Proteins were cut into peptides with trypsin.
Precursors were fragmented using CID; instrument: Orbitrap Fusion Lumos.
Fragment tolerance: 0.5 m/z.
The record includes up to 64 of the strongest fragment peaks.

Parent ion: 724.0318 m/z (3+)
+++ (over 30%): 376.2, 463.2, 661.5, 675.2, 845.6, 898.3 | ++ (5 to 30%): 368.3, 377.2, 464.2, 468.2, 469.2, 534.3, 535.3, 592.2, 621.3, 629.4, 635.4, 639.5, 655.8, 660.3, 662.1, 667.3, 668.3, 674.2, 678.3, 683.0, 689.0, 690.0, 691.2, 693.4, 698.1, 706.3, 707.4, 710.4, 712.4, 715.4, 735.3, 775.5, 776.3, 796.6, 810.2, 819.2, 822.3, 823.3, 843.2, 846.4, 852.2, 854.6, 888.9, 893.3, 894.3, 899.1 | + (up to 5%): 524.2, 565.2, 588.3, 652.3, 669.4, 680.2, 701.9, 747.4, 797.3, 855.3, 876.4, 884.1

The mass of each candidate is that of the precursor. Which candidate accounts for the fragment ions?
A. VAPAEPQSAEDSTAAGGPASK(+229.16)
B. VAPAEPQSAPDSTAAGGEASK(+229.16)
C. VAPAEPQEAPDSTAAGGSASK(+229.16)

Best fit: C
Matched fragment ions of the b and y series: 8 for A, 8 for B and 15 for C.

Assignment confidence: 99%
Fragment ions:
y1 376.2
y1 13C 377.2
y2 463.2
y2 13C 464.2
b5 468.2
b5 13C 469.2
y3 534.3
y3 13C 535.3
b6 565.2
y4 621.3
y12 2+ 639.5
y13 2+ or b7-H2O 675.2
y5 678.3
b14 2+ 683.0
b7 693.4
y6 735.3
b17 2+ 775.5
b8 822.3
b8 13C 823.3
b19-H2O 2+ 845.6
y16 2+ 852.2
b19 2+ 854.6
b9-NH3 876.4
b20-H2O 2+ 888.9
b9 893.3
b20 2+ 898.3